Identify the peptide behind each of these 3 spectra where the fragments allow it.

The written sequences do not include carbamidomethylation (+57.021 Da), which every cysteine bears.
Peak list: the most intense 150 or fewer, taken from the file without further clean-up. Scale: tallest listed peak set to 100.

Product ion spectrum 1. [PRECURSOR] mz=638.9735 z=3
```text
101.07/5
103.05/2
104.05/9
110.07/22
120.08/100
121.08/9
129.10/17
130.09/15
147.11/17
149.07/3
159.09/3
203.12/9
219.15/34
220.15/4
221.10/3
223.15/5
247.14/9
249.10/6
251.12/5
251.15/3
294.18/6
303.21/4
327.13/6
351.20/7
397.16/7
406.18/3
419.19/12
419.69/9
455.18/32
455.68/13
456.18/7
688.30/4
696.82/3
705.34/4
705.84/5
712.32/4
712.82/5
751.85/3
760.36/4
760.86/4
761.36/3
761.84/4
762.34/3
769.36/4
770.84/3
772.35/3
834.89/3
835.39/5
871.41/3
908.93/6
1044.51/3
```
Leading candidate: VFMQHIDVLENSLGFK and a calcium ion in place of two protons (+37.947 Da), position not fixed by the fragments (0.40); else something unlisted (0.60)
Neutral mass: 1913.899 Da
Labelled peaks: 101.07: Imm-Q | 104.05: Imm-M | 110.07: Imm-H | 120.08: Imm-F | 121.08: Imm-F isotope | 129.10: y1-H2O | 130.09: y1-NH3 | 147.11: y1 | 219.15: a2 | 220.15: a2 isotope | 223.15: internal HI-CO | 247.14: b2 | 251.15: internal HI | 294.18: y2 | 351.20: y3 | 397.16: internal MQH | 705.34: y12++ | 705.84: y12++ isotope | 760.36: y13-H2O++ | 760.86: y13-NH3++ | 761.36: y13-NH3++ isotope | 769.36: y13++ | 834.89: y14++ | 835.39: y14++ isotope | 871.41: b7 | 1044.51: y9

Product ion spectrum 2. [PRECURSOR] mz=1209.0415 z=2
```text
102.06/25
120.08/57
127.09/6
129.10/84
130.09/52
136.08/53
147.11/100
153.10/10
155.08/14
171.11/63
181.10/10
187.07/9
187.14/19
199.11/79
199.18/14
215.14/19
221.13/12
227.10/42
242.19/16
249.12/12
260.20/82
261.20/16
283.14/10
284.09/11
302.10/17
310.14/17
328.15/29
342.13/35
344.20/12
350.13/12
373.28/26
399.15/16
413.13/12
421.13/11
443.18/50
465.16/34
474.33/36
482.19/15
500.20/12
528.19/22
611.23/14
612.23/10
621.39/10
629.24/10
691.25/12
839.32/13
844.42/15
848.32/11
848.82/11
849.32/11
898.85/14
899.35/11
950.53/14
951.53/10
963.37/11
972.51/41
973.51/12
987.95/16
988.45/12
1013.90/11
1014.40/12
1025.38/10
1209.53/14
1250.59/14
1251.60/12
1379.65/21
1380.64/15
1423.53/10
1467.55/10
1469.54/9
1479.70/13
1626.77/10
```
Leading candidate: TPEDGEYFVEYDGGNTFTILK and a sodium ion in place of a proton (+21.982 Da), position not fixed by the fragments (0.90)
Neutral mass: 2416.068 Da
Labelled peaks: 102.06: Imm-E | 120.08: Imm-F | 129.10: y1-H2O | 130.09: y1-NH3 | 136.08: Imm-Y | 147.11: y1 | 171.11: a2 | 181.10: b2-H2O | 187.07: internal GE | 187.14: internal TI-CO | 199.11: b2 | 215.14: internal TI | 221.13: internal TF-CO | 227.10: internal PE | 242.19: y2-H2O | 249.12: internal TF | 260.20: y2 | 261.20: y2 isotope | 284.09: internal EDG-H2O | 302.10: internal EDG | 310.14: b3-H2O | 328.15: b3 | 342.13: internal PED | 350.13: internal GEY | 373.28: y3 | 399.15: internal PEDG | 443.18: b4 | 465.16: internal DGEY | 474.33: y4 | 482.19: b5-H2O | 500.20: b5 | 528.19: internal PEDGE | 611.23: b6-H2O | 612.23: b6-H2O isotope | 621.39: y5 | 629.24: b6 | 691.25: internal PEDGEY | 950.53: y9 | 951.53: y9 isotope | 987.95: y17++ | 988.45: y17++ isotope | 1250.59: y11 | 1251.60: y11 isotope | 1379.65: y12 | 1467.55: b12

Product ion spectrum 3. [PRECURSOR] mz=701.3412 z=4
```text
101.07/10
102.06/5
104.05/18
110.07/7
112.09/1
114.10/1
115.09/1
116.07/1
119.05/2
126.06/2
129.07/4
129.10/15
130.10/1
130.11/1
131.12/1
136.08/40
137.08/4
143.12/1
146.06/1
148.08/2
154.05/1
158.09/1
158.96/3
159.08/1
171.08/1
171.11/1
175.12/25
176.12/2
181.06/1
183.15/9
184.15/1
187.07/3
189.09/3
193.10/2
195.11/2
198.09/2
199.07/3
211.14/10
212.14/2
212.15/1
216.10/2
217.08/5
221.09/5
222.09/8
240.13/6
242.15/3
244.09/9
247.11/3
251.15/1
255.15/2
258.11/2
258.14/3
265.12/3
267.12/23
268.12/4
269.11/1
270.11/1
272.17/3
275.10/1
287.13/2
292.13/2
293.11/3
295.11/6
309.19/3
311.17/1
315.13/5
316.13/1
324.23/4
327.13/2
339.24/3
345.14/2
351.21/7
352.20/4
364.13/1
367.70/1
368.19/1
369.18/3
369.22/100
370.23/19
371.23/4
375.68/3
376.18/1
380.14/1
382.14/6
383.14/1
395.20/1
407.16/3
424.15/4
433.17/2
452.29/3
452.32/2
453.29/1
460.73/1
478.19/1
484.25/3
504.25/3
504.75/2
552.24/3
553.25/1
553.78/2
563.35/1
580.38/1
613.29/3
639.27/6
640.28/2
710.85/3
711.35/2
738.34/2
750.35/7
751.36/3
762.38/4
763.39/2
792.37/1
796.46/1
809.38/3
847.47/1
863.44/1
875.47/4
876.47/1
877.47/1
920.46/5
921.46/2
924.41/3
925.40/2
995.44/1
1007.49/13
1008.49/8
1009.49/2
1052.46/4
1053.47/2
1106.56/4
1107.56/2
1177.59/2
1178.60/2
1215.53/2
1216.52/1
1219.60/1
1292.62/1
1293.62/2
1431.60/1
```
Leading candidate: MYQ[Deamidated]KPIIQSEYGADAVSGLHEDPPR (0.99)
Bonds covered: 19 of 24 | Protein's organism: Rattus norvegicus | Neutral mass: 2801.336 Da
Labelled peaks: 101.07: Imm-Q | 102.06: Imm-E | 104.05: Imm-M | 110.07: Imm-H | 112.09: Imm-R-NH3 | 129.07: internal GA | 136.08: Imm-Y | 137.08: Imm-Y isotope | 143.12: internal AV-CO | 158.09: y1-NH3 | 159.08: internal AD-CO | 171.11: internal AV | 175.12: y1 | 176.12: y1 isotope | 183.15: internal PI-CO | 184.15: internal PI-CO isotope | 187.07: internal AD | 189.09: internal SE-CO | 193.10: internal YG-CO | 195.11: internal PP | 198.09: internal QS-H2O | 199.07: internal SE-H2O | 211.14: internal PI | 212.15: internal PI isotope | 216.10: internal QS | 217.08: internal SE | 221.09: internal YG | 242.15: internal IQ | 244.09: internal GAD | 251.15: internal LH | 255.15: y2-NH3 | 258.11: internal ADA | 258.14: internal Q[Deamidated]K | 265.12: internal YQ[Deamidated]-CO | 267.12: a2 | 268.12: a2 isotope | 272.17: y2 | 292.13: internal YGA | 293.11: internal YQ[Deamidated] | 295.11: b2 | 315.13: internal GADA | 316.13: internal GADA isotope | 324.23: internal PII | 327.13: internal QSE-H2O | 339.24: internal KPI | 345.14: internal QSE | 351.21: y3-H2O | 352.20: y3-NH3 | 364.13: internal HED-H2O | 369.22: y3 | 370.23: y3 isotope | 371.23: y3 2nd isotope | 375.68: y6++ | 376.18: y6++ isotope | 380.14: internal SEY | 382.14: internal HED | 383.14: internal HED isotope | 395.20: internal SGLH | 407.16: internal YGAD | 424.15: b3 | 452.29: internal PIIQ | 452.32: internal KPII | 453.29: internal PIIQ isotope | 460.73: y8++ | 484.25: y4 | 504.25: y9++ | 504.75: y9++ isotope | 552.24: b4 | 553.25: b4 isotope | 553.78: y10++ | 613.29: y5 | 710.85: y14++ | 711.35: y14++ isotope | 750.35: y6 | 751.36: y6 isotope | 762.38: b6 | 763.39: b6 isotope | 792.37: y15++ | 847.47: a7 | 863.44: y7 | 875.47: b7 | 876.47: b7 isotope | 877.47: b7 2nd isotope | 920.46: y8 | 921.46: y8 isotope | 1007.49: y9 | 1008.49: y9 isotope | 1009.49: y9 2nd isotope | 1106.56: y10 | 1107.56: y10 isotope | 1177.59: y11 | 1178.60: y11 isotope | 1219.60: b10 | 1292.62: y12

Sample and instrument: Sample organism: Rattus norvegicus. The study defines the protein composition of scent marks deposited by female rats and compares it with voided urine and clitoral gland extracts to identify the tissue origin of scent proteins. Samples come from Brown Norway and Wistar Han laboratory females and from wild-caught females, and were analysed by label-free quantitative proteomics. Proteolysis was carried out with trypsin.